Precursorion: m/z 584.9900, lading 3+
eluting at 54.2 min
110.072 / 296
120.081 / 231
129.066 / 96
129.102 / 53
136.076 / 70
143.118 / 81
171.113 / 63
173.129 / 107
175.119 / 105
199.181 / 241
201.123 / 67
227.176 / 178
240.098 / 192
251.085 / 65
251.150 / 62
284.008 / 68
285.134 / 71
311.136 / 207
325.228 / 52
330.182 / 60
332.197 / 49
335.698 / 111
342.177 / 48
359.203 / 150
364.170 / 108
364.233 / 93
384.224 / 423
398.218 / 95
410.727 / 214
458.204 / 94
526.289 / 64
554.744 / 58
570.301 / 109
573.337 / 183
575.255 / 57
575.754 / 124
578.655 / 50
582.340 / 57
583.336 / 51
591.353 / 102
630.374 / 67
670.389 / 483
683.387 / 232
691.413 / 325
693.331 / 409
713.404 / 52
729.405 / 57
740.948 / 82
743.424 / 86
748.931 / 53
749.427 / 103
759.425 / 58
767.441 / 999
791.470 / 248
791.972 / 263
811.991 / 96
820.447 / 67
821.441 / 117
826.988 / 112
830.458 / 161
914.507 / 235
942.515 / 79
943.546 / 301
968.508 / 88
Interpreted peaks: 175.119 (y1), 359.203 (y3), 573.337 (y5), 670.389 (y6), 335.698 (y6^2), 767.441 (y7), 384.224 (y7^2), 914.507 (y8), 526.289 (y9^2), 342.177 (y3-NH3), 749.427 (y7-H2O), 630.374 (y11-H2O^2), 240.098 (b2-NH3), 311.136 (b3-NH3), 458.204 (b4-NH3), 570.301 (b5-H2O), 683.387 (b6-H2O), 820.447 (b7-H2O), 410.727 (b7-H2O^2), 968.508 (b8-NH3), 578.655 (precursor-H2O^3), 199.181 (internal LL-CO), 227.176 (internal LL), 251.150 (internal LH), 285.134 (internal HF), 332.197 (internal AFL), 364.233 (internal LLH), 398.218 (internal LHF), 110.072 (Imm-H), 120.081 (Imm-F)
Proposed peptide: QQAFLLHFPPTLPSR as its M+1 isotope
Probability: 0.90
Molecular formula: C83H126N22O20 | Bonds covered: 7 of 14 | Source protein: Chromosome transmission fidelity protein 18 homolog (CHTF18, Q8WVB6) | Taxon: Homo sapiens | Residues whose order the peaks leave open: Q1-L6, T11-L12, P13-S14

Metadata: Taxonomy: Homo sapiens. Proteins were digested with trypsin. Fragmented by HCD.